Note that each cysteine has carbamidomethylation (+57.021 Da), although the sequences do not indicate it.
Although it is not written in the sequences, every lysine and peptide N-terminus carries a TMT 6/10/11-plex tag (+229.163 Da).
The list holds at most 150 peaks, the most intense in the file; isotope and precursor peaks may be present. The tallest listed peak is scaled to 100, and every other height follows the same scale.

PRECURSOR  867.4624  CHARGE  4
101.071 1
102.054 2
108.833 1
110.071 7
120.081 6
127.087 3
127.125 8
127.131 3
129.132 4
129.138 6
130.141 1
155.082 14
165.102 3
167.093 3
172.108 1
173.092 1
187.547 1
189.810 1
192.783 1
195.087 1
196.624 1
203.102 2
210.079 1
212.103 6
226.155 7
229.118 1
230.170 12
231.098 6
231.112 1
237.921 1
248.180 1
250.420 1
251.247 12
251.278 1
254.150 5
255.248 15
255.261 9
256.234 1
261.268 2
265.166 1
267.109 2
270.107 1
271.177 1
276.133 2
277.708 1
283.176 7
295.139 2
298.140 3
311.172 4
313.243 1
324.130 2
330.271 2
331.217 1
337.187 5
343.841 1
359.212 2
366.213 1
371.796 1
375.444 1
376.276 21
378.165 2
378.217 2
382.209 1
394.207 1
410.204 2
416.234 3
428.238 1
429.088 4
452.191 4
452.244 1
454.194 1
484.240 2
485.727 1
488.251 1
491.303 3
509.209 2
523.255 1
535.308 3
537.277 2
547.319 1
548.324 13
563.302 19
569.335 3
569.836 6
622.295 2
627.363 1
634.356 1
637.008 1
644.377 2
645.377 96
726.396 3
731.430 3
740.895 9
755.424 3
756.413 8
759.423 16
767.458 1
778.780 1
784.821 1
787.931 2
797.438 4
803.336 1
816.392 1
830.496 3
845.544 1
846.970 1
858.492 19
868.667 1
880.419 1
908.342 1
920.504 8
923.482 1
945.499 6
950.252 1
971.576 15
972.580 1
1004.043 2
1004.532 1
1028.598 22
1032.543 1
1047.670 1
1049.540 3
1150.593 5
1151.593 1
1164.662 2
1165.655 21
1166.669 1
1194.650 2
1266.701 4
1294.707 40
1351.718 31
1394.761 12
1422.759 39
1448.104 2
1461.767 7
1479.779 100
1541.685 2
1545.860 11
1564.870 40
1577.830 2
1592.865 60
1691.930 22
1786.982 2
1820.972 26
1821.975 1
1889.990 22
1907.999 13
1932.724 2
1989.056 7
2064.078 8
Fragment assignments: 1479.779 = b13, 645.377 = y4, 1592.865 = b14, 1294.707 = b10, 1564.870 = a14, 1422.759 = b12, 1351.718 = b11, 1820.972 = b16, 1889.990 = b17-H2O, 1028.598 = b8, 1691.930 = b15, 1165.655 = b9, 376.276 = y1, 563.302 = b3, 858.492 = b6, 759.423 = b5, 971.576 = b7, 155.082 = int GP, 1907.999 = b17, 548.324 = y3, 1394.761 = a12, 230.170 = cleaved tag, 920.504 = y6, 756.413 = y5-NH3, 2064.078 = b19, 127.125 = tag reporter, 110.071 = immonium H, 1989.056 = b18-H2O, 1461.767 = b13-H2O, 129.138 = tag reporter, 231.098 = int TE, 212.103 = int GPG, 945.499 = b17-H2O^2, 120.081 = immonium F, 1150.593 = y8, 254.150 = int VGP, 129.132 = tag reporter, 1266.701 = a10, 311.172 = int VGPG, 755.424 = y5-H2O, 535.308 = a3, 167.093 = int GH-CO, 491.303 = y2, 127.131 = tag reporter, 830.496 = a6, 127.087 = int GP-CO, 731.430 = a5, 1049.540 = y7, 416.234 = b2, 324.130 = int GHE, 267.109 = int HE, 102.054 = immonium E, 359.212 = b1, 484.240 = int PGVTE, 203.102 = int TE-CO, 276.133 = int FQ, 378.165 = int TEF, 1004.043 = b18^2, 378.217 = y5-H2O^2, 787.931 = b14-H2O^2, 101.071 = immonium Q, 270.107 = int PGD, 195.087 = int GH, 1032.543 = b19^2, 627.363 = y4-H2O, 452.244 = y6-NH3^2, 130.141 = tag reporter, 229.118 = int VE, 1151.593 = y8 13C, 1821.975 = b16 13C, 331.217 = a1, 972.580 = b7 13C
Match: EGFPVVLGHEGAGIVESVGPGVTEFQPGDK
Confidence in the match: 99%
Monoisotopic mass: 3465.8186 Da; Bonds covered: 25 of 29; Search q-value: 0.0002; Precursor neutral mass: 3465.820 Da

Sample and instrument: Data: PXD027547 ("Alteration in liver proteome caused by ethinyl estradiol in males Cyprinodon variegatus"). The origin of the sample is Cyprinodon variegatus. The sample: run type: fraction series; material: liver; sex: male; TMT mix: 5 ethinyl estradiol 100 ng/L pools and 5 solvent control (DMSO) pools; time: 7 days exposure. Peptides were generated by digestion with trypsin. The experiment used LTQ Orbitrap Elite as its mass spectrometer.